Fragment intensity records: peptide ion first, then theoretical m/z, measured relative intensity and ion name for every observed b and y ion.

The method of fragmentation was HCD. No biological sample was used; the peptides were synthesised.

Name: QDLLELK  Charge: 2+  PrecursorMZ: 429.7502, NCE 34
147.113	71	y1
244.093	100	b2
251.665	1	y4^2
260.197	3	y2
357.177	15	b3
389.239	91	y3
470.261	2	b4
502.324	86	y4
615.408	60	y5

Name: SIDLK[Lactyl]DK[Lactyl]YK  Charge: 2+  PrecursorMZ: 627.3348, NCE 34
147.113	12	y1
201.123	46	b2
310.176	13	y2
316.150	49	b3
413.221	3	y5^2
429.234	18	b4
469.763	3	y6^2
510.292	23	y3
625.319	36	y4
629.350	3	b5
744.377	7	b6
825.435	50	y5
938.519	26	y6
1053.546	100	y7

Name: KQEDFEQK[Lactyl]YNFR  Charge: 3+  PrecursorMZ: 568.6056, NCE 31
175.119	23	y1
257.161	7	b2
322.187	17	y2
386.203	11	b3
389.174	1	b6^2
400.208	17	y5^2
436.230	36	y3
501.230	26	b4
553.262	8	b8^2
599.294	100	y4
602.293	1	y8^2
648.299	23	b5
777.341	22	b6
799.410	37	y5
905.400	10	b7
927.468	12	y6
1105.516	1	b8

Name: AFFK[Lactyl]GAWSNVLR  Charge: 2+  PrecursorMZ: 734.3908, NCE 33
175.119	11	y1
219.113	18	b2
288.203	5	y2
366.181	4	b3
387.271	2	y3
501.314	4	y4
551.804	5	y9^2
566.297	1	b4
588.346	13	y5
625.338	1	y10^2
774.426	22	y6
845.463	15	y7
902.484	100	y8
1102.600	30	y9
1249.669	20	y10

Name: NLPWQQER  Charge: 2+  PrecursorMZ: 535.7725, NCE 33
175.119	41	y1
228.134	12	b2
304.162	1	y2
325.187	2	b3
373.683	1	y5^2
422.209	55	y6^2
432.220	6	y3
478.751	2	y7^2
560.279	20	y4
746.358	27	y5
767.383	5	b6
843.411	100	y6
896.426	4	b7

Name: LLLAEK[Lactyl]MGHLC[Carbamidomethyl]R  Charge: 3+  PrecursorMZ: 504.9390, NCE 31
175.119	69	y1
224.620	2	y3^2
227.175	100	b2
321.661	6	y5^2
340.259	8	b3
411.297	1	b4
585.293	1	y4
642.314	33	y5
1065.576	1	b9
1178.660	1	b10

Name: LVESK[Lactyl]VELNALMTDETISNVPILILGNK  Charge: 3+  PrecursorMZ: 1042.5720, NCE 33
147.113	24	y1
213.160	18	b2
261.156	11	y2
318.177	30	y3
342.202	11	b3
429.234	7	b4
431.261	54	y4
542.798	5	b9^2
544.345	18	y5
578.316	8	b10^2
629.350	12	b5
657.429	16	y6
728.419	15	b6
857.461	14	b7
867.566	100	y8
966.635	15	y9
970.546	13	b8
1023.519	21	b18^2
1080.678	13	y10
1155.626	40	b10
1167.710	59	y11
1178.601	10	b21^2
1268.710	13	b11
1280.794	13	y12
1381.841	8	y13
1500.798	8	b13

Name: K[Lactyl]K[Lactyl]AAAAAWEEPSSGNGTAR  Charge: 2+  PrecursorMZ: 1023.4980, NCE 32
175.119	19	y1
246.156	3	y2
347.204	1	y3
401.239	77	b2
404.225	7	y4
472.277	69	b3
518.268	2	y5
543.314	56	b4
575.290	5	y6
614.351	42	b5
645.789	1	y12^2
662.322	10	y7
681.308	1	y13^2
685.388	21	b6
749.354	4	y8
756.425	26	b7
821.889	5	b15^2
823.382	1	y17^2
846.406	100	y9
942.504	6	b8
975.449	52	y10
1071.547	4	b9
1104.492	62	y11
1200.589	11	b10
1290.571	62	y12
1361.608	62	y13
1432.645	46	y14
1471.706	1	b13
1503.682	36	y15
1574.719	21	y16
1645.756	27	y17
1845.873	2	y18